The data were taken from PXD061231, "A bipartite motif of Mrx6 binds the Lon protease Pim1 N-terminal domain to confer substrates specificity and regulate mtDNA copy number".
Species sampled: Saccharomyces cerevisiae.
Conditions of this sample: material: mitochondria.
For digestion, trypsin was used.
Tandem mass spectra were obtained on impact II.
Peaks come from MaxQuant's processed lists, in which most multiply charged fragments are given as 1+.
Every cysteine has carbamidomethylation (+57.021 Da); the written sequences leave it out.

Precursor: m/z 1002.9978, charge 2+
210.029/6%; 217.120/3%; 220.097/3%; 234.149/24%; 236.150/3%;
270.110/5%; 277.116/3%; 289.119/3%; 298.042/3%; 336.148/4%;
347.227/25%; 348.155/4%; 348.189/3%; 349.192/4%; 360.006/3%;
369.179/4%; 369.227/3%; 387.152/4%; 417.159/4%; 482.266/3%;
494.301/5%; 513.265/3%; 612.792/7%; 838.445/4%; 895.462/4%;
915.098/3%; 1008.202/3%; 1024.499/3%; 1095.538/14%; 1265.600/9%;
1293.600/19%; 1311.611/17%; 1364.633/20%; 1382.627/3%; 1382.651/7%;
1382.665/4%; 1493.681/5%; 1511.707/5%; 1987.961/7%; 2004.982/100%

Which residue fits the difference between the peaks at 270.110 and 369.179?
The gap comes to 99.069. The residue that fits is valine (V), residue mass 99.068.

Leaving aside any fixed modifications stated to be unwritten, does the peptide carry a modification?
Yes. Modification(s): cyclisation to pyroglutamate on the N-terminus.

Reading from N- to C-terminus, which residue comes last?
K, that is, lysine.

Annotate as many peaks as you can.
{"y2": 234.149, "y3": 347.227, "y4": 494.301, "b3": 270.110, "b4": 369.179, "b5": 482.266, "b8": 838.445, "b9": 895.462, "b10": 1024.499, "b11": 1095.538, "b12 2+": 612.792, "b13": 1311.611, "b14": 1382.651, "b15": 1511.707, "y2-NH3": 217.120, "b13-H2O": 1293.600, "b14-H2O": 1364.633, "b15-H2O": 1493.681, "p": 2004.982, "internal-AEF": 348.155, "internal-AEGE": 387.152, "internal-EAES": 417.159}

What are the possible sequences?
[Gln->pyro-Glu]-QASVIRAEGEAESAEFISK
Certainty: 99%
Alternative assignments: none in contention

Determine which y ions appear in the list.
y2, y3 and y4.